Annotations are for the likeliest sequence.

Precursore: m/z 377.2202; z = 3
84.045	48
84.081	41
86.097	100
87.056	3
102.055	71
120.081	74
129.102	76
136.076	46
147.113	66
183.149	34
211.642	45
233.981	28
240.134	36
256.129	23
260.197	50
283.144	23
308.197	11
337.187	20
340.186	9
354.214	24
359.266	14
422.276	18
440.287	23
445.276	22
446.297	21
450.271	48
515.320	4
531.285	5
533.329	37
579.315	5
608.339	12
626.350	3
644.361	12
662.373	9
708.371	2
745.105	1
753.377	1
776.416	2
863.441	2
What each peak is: y1 +K 147.113 | y2 +I 260.197 | y3 +V 359.266 | y4 +S 446.297 | y5 +S 533.329 | y6 +E 662.373 | y1-H2O 129.102 | y5-H2O 515.320 | y6-H2O 644.361 | b2-H2O 240.134 | b3-H2O 337.187 | b4-H2O 450.271 | b5-H2O 579.315 | b7-H2O 753.377 | a1 102.055 | int PIE 340.186 | imm E-H2O 84.045 | imm K-NH3 84.081 | imm L/I 86.097
Best candidate: EKPIESSVIK
Conf.: 0.99
Error: -0.2 ppm; Bonds covered: 6 of 9

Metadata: Sampled organism(s): Mus musculus. The study asks how the Xist-binding protein SPEN mediates gene silencing during X-chromosome loss of activity in mouse embryos and embryonic stem cells. Proteomics after GFP-trap pull-down from nuclear extracts was used to identify protein partners of SPEN's SPOC domain. Recorded for this sample: material: nuclear extract; extract: GFP-trap immunoprecipitate. The proteins underwent trypsin digestion. Instrument: Q Exactive HF-X (fragmentation by HCD).